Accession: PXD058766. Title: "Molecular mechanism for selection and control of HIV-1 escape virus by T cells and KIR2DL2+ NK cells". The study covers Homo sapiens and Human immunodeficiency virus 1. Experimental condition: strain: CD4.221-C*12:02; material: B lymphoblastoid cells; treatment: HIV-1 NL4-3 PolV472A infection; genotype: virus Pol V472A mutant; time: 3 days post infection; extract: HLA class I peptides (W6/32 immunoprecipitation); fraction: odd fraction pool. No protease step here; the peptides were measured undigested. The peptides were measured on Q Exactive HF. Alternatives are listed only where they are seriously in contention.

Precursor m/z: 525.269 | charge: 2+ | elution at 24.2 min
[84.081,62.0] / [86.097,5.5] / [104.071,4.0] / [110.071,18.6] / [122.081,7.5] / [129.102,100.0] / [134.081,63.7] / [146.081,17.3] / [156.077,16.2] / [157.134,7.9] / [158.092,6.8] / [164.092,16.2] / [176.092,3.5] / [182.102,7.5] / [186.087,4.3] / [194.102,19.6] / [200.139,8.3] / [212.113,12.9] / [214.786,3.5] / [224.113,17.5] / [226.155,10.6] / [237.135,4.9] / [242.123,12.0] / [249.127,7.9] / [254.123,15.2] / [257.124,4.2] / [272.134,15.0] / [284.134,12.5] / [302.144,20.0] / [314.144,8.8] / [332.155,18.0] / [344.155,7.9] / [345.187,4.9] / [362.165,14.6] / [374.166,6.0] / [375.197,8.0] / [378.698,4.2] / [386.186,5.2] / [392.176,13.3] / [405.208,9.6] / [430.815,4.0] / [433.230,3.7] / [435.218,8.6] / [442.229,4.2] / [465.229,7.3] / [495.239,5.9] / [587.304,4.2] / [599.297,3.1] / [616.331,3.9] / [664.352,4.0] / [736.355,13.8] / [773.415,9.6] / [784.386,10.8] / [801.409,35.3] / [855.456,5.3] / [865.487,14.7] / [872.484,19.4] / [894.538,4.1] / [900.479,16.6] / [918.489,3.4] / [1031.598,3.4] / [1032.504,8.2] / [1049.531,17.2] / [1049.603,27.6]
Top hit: NAKHNVHVM
ID confidence: 0.99
Mods: none; Molecular formula: C44H72N16O12S; Monoisotopic mass: 1048.5236 Da; Backbone bonds with an ion: 6 of 8; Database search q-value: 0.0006; Taxon: Homo sapiens; Order not fixed by the main ion series: N1-A2, N5-V6
Fragment matches: 249.127 y2; 386.186 y3; 599.297 y5; 736.355 y6; 186.087 b2; 664.352 b6; 801.409 b7; 900.479 b8; 433.230 b4-H2O; 784.386 b7-NH3; 442.229 b8-NH3^2+; 158.092 a2; 773.415 a7; 872.484 a8; 1049.531 parent; 84.081 imm K-NH3; 110.071 imm H